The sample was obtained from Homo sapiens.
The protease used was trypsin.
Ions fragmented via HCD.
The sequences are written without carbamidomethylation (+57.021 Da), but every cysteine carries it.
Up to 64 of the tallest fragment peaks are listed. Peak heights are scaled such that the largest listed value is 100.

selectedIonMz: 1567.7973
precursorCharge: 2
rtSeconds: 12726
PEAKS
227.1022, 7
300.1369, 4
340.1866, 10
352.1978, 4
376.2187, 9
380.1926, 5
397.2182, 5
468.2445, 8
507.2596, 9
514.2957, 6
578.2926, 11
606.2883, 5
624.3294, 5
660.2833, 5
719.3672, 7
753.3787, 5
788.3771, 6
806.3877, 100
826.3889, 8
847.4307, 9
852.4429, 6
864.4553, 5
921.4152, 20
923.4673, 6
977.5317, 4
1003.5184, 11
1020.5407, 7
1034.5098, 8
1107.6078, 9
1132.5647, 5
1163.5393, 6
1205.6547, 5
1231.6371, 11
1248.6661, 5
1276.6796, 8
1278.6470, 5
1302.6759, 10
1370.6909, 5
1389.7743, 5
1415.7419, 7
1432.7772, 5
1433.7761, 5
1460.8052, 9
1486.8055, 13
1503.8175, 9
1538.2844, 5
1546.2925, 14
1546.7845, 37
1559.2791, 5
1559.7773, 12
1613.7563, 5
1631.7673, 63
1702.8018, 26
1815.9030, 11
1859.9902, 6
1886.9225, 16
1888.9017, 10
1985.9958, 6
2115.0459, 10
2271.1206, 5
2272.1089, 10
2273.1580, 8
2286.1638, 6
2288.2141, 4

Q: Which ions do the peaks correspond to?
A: y3 +TQK (376.2187); y4 +M (507.2596); y5 +A (578.2926); y7 +PM (806.3877); y8 +D (921.4152); y9 +L (1034.5098); y10 +E (1163.5393); y14 (1631.7673); y15 +A (1702.8018); y16 +L (1815.9030); y17 +A (1886.9225); y18 +V (1985.9958); y19 +E (2115.0459); y21 +GV (2271.1206); b4 (397.2182); b8 (864.4553); b10 +GV (1020.5407); b12 +EV (1248.6661); b14 +AL (1432.7772); b15 +A (1503.8175); y7-H2O (788.3771); y14-H2O (1613.7563); b4-NH3 (380.1926); b6-NH3 (606.2883); b7-NH3 (719.3672); b8-NH3 (847.4307); b10-NH3 (1003.5184); b11-NH3 (1132.5647); b12-NH3 (1231.6371); b13-NH3 (1302.6759); b14-NH3 (1415.7419); b15-NH3 (1486.8055); parent-NH3++ (1559.2791); PE internal (227.1022); PMA internal (300.1369); PEL internal (340.1866); PELQ internal (468.2445); PMAMTQ internal (660.2833); b14 isotope (1433.7761); parent-NH3++ isotope (1559.7773); y21 isotope (2272.1089)

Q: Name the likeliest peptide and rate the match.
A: [Carbamyl]-KGPAPELQGVEVALAPEELELDPMAMTQK (confident, 99%)

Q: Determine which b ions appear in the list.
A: b4, b8, b10, b12, b14 and b15.

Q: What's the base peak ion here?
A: What appears at m/z 806.3877 is y7, namely the last 7 residues (PMAMTQK), charge 1+.